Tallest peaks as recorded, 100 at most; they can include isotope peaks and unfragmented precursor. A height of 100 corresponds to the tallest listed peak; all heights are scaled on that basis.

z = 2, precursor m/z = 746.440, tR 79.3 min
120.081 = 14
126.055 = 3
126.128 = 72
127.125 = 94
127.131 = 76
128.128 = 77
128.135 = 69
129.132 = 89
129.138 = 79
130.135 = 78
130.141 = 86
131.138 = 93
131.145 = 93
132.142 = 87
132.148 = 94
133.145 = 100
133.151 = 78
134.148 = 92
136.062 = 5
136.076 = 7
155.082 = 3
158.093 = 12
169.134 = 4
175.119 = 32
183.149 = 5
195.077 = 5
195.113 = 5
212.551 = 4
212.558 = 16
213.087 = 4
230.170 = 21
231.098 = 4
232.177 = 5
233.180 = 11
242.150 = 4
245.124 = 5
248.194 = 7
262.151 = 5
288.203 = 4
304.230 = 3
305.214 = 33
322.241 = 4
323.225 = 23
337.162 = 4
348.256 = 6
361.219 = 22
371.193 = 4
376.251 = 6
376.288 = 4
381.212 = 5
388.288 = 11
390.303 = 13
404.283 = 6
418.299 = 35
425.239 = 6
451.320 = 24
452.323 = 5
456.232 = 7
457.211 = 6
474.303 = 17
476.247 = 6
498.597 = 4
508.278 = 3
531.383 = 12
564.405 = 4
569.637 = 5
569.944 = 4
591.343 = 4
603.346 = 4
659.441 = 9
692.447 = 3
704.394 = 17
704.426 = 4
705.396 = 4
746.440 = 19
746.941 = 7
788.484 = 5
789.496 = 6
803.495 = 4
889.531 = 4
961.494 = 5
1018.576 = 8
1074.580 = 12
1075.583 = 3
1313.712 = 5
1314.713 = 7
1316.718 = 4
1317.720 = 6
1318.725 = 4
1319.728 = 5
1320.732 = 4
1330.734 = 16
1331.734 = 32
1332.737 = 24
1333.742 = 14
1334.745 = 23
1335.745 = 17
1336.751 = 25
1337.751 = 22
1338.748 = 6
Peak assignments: 126.13 = reporter ion, 127.13 = reporter ion, 127.13 = reporter ion, 128.13 = reporter ion, 128.14 = reporter ion, 129.13 = reporter ion, 129.14 = reporter ion, 130.14 = reporter ion, 130.14 = reporter ion, 131.14 = reporter ion, 131.15 = reporter ion, 132.14 = reporter ion, 132.15 = reporter ion, 133.15 = reporter ion, 133.15 = reporter ion, 134.15 = reporter ion, 158.09 = y1-NH3, 175.12 = y1, 245.12 = y2-NH3, 262.15 = y2, 305.21 = whole tag, 371.19 = IQE internal, 390.30 = a1, 418.30 = b1, 474.30 = y4, 531.38 = b2, 603.35 = y5, 659.44 = b3, 704.39 = y6, 705.40 = y6 iso1, 746.44 = precursor²⁺, 746.94 = precursor²⁺ iso1, 788.48 = b4, 889.53 = b5, 961.49 = y8, 1018.58 = b6, 1074.58 = y9, 1075.58 = y9 iso1
Hits:
#1 (+304.21)-LIQETEVISR (prob. 99%)
Modified residues: a TMTpro tag on the N-terminus
Chemical formula: C59[13C]7H115N15[15N]2O21
Calculated monoisotopic mass: 1490.8629 Da
Backbone bonds with an ion: 8 of 9
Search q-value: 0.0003
From protein: Vezatin (Vezt, Q3ZK22)
Organism: Mus musculus
Observed mass: 1490.865 Da
Order taken from the database: V7-I8

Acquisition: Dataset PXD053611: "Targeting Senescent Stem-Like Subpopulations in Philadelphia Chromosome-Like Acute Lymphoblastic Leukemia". organism=Mus musculus. Sample conditions: run type: fraction series; material: leukemia cells from xenograft; health: CRLF2-rearranged Ph-like B-cell acute lymphoblastic leukemia; treatment: ruxolitinib in vivo; extract: TiO2 phosphopeptide enrichment; mixed channels: ruxolitinib 0, 3, 7, 28, 56 days in two xenograft models; fraction: 20. Cleavage enzyme: trypsin. For these measurements the instrument was Q Exactive HF and fragmentation was done by HCD.